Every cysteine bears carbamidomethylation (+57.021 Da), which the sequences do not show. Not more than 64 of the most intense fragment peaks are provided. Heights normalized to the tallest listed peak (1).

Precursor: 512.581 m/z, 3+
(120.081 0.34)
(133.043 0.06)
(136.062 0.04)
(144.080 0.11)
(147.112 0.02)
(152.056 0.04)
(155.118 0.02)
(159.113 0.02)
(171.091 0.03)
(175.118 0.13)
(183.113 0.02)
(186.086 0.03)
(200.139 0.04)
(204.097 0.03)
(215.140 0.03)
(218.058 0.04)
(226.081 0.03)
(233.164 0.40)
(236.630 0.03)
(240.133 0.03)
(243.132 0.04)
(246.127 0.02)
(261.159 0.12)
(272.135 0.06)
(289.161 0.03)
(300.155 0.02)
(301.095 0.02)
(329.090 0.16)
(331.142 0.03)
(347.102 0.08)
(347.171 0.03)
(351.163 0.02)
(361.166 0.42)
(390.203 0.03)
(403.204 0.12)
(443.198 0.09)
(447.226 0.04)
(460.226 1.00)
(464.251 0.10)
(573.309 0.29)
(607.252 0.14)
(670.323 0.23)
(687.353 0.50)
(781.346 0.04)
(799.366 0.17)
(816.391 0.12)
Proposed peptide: FIEGCLENLGNNR
Estimated confidence: 99%
Calculated mass: 1534.7198 Da | Bonds covered: 11 of 12 | From protein: Ubiquitin carboxyl-terminal hydrolase 34 (USP34, Q70CQ2) | Organism: Homo sapiens | Observed mass: 1534.721 Da
Explained peaks: 175.118 -> y_1; 289.161 -> y_2; 403.204 -> y_3; 460.226 -> y_4; 573.309 -> y_5; 687.353 -> y_6; 816.391 -> y_7; 261.159 -> b_2; 390.203 -> b_3; 447.226 -> b_4; 607.252 -> b_5; 272.135 -> y_2-NH3; 443.198 -> y_4-NH3; 670.323 -> y_6-NH3; 799.366 -> y_7-NH3; 233.164 -> a_2; 215.140 -> internal IE-CO; 218.058 -> internal GC; 243.132 -> internal IE; 300.155 -> internal IEG; 329.090 -> internal EGC-H2O; 331.142 -> internal GCL; 347.102 -> internal EGC; 120.081 -> imm. F; 133.043 -> imm. C(cam)

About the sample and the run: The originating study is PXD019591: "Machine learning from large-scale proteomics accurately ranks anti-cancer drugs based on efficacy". Origin (species): Homo sapiens. Urea lysis, trypsin digestion, Oasis HLB desalting, TiO2 phosphopeptide enrichment; LC-MS/MS on Dionex UltiMate 3000 with Q Exactive Plus, 60 min gradient, data-dependent HCD acquisition. The sample: material: cancer cell line. The digesting enzyme was trypsin. These spectra were measured on Q Exactive Plus.